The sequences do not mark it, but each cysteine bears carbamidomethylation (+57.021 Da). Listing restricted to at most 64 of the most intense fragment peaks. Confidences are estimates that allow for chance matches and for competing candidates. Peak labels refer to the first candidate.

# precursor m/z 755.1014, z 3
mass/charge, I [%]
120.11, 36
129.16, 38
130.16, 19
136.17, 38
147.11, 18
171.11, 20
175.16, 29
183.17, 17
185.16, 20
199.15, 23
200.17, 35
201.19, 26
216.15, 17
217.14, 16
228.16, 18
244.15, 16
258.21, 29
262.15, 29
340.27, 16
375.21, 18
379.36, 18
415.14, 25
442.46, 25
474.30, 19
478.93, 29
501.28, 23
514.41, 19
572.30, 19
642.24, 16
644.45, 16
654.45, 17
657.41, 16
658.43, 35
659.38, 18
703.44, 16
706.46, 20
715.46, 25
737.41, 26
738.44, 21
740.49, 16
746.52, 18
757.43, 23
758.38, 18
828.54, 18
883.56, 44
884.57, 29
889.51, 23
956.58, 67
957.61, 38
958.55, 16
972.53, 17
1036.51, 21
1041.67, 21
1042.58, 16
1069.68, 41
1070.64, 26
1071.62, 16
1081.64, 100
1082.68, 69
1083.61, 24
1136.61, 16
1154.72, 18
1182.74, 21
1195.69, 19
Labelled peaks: y1 = 147.11; y6 = 644.45; y7 = 715.46; y9 = 883.56; y9²⁺ = 442.46; y11 = 1081.64; y13²⁺ = 654.45; y20²⁺ = 972.53; b4 = 474.30; b6 = 658.43; b7 = 757.43; b7²⁺ = 379.36; b8 = 828.54; b9 = 956.58; b9²⁺ = 478.93; b10 = 1069.68; b11 = 1182.74; y1-H2O = 129.16; b7-NH3 = 740.49; a10 or y21-H2O²⁺ = 1041.67; Imm-Y = 136.17; b6+i = 659.38; y9+i = 884.57; b9+i = 957.61; b10+i = 1070.64; y11+i = 1082.68
Rank 1: YRGPAIVAQIIPTPAAQAGQIK (99%)
Precursor mass error: -1.1 ppm
Cleavages seen: 12 of 21
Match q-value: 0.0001
Protein: ILEI/PANDER domain-containing protein (A0A913XWV2)
Protein positions: 836-857
Organism: Exaiptasia diaphana
Observed mass: 2262.282 Da
Order taken from the database: Y1-R2, G3-P4, A5-I6, P12-T13, P14-A15, Q17-I21

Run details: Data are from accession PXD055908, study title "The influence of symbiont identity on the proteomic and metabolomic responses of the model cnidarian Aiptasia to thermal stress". The sample was taken from Exaiptasia diaphana. Digestion of the proteins employed trypsin. MS/MS on Orbitrap Fusion Lumos, fragmentation by HCD. Expect fragment mass errors of up to 0.5 m/z.